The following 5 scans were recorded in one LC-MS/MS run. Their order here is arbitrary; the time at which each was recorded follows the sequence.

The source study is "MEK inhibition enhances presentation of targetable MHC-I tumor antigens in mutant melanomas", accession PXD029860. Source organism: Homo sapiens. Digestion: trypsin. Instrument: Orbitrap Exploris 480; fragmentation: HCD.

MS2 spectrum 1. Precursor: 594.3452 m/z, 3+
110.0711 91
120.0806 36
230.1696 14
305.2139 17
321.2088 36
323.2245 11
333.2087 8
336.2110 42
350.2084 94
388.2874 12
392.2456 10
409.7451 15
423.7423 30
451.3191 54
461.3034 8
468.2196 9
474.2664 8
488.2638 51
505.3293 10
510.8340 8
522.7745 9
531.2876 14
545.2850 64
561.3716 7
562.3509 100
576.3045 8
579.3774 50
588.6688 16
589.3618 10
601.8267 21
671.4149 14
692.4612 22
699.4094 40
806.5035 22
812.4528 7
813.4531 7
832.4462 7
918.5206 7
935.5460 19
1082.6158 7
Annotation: 110.07 (imm H), 120.08 (imm F), 305.21 (tag ion), 350.21 (b4 2+), 392.25 (b1), 423.74 (b5 2+), 451.32 (y1), 488.26 (b6 2+), 505.33 (b2), 545.29 (b7 2+), 562.35 (b3), 579.38 (y2), 588.67 (prec-NH3 3+), 601.83 (b8 2+), 671.41 (a4), 692.46 (y3), 699.41 (b4), 806.50 (y4), 918.52 (y5-NH3), 935.55 (y5), 1082.62 (y6)
Rank 1: [TMTpro]-SLGHFENLQK[TMTpro] - high
RT: 61.2 min

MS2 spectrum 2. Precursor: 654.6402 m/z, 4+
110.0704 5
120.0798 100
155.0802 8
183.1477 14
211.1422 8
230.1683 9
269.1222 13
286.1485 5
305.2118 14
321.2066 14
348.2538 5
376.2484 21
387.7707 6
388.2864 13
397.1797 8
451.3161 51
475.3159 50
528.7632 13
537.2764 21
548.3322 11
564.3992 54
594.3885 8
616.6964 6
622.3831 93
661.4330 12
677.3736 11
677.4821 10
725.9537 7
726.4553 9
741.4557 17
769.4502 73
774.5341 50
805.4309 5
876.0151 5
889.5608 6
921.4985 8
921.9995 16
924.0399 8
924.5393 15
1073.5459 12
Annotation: 120.08 (imm F), 155.08 (internal PG), 183.15 (internal PL-CO), 211.14 (internal PL), 269.12 (internal PGN), 305.21 (tag ion), 348.25 (a1), 376.25 (b1), 387.77 (y4 2+), 397.18 (internal PGNQ), 451.32 (y1), 475.32 (b2), 548.33 (internal K[TMTpro]D), 564.40 (y2), 594.39 (a3), 622.38 (b3), 661.43 (y6 2+), 677.37 (internal EK[TMTpro]D), 677.48 (y3), 725.95 (y7 2+), 726.46 (y7 2+ 13C), 741.46 (a4), 769.45 (b4), 774.53 (y4), 805.43 (internal QEK[TMTpro]D), 889.56 (y5), 921.50 (b11 2+), 922.00 (b11 2+ 13C), 924.04 (y11 2+), 924.54 (y11 2+ 13C)
Rank 1: [TMTpro]-AVFFPGNQEK[TMTpro]DPLLK[TMTpro] - high
RT: 81.7 min

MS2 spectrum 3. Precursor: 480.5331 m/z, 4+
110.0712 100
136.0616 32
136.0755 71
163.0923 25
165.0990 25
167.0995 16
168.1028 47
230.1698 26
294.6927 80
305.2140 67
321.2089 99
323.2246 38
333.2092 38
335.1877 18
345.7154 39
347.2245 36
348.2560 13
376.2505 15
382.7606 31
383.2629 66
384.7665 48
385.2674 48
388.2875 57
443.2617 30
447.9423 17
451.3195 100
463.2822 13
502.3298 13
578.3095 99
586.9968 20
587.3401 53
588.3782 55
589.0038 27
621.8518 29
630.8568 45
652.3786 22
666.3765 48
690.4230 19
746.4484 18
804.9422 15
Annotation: 110.07 (imm H), 136.08 (imm Y), 294.69 (y2 2+), 305.21 (tag ion), 348.26 (a1), 376.25 (b1), 447.94 (y6 3+), 451.32 (y1), 463.28 (b2), 578.31 (b3), 587.34 (b5 2+), 588.38 (y2), 621.85 (b6-H2O 2+), 630.86 (b6 2+), 666.38 (b7 2+), 746.45 (y4)
Rank 1: [TMTpro]-ASDYK[TMTpro]SAHK[TMTpro] - high
RT: 43.4 min

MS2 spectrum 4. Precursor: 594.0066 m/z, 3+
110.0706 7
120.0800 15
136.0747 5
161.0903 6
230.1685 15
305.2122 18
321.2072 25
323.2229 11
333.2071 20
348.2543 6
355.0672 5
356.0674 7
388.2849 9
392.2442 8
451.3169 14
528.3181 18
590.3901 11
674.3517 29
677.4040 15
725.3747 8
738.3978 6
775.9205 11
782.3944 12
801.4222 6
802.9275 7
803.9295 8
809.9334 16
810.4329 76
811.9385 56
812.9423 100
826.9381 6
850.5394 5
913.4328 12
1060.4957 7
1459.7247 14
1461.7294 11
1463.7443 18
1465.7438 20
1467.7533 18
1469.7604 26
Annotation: 120.08 (imm F), 305.21 (tag ion), 392.24 (b1), 451.32 (y1), 528.32 (y6 2+), 590.39 (y2-NH3), 725.37 (b4), 782.39 (b5), 850.54 (y4-NH3), 913.43 (b6), 1060.50 (b7)
Rank 1: [TMTpro]-SGFEGMFIRK[TMTpro] - high
RT: 71.8 min

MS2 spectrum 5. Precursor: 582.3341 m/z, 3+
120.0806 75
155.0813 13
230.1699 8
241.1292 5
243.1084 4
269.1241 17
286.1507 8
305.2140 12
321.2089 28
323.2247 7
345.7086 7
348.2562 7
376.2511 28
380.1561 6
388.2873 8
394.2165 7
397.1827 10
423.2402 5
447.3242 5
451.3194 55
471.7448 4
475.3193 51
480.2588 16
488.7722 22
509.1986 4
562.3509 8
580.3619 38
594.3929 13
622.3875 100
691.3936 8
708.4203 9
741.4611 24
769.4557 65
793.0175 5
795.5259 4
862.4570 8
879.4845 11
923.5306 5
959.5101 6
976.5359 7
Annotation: 120.08 (imm F), 155.08 (internal PG), 243.11 (internal NQ), 269.12 (internal PGN), 305.21 (tag ion), 345.71 (y3-H2O 2+), 348.26 (a1), 376.25 (b1), 397.18 (internal PGNQ), 447.32 (a2), 451.32 (y1), 475.32 (b2), 480.26 (y6-NH3 2+), 488.77 (y6 2+), 562.35 (y2-H2O), 580.36 (y2), 594.39 (a3), 622.39 (b3), 691.39 (y3-NH3), 708.42 (y3), 741.46 (a4), 769.46 (b4), 862.46 (y5-NH3), 879.48 (y5), 923.53 (b6), 959.51 (y6-NH3), 976.54 (y6)
Rank 1: [TMTpro]-AVFFPGNQEK[TMTpro] - high
RT: 68.8 min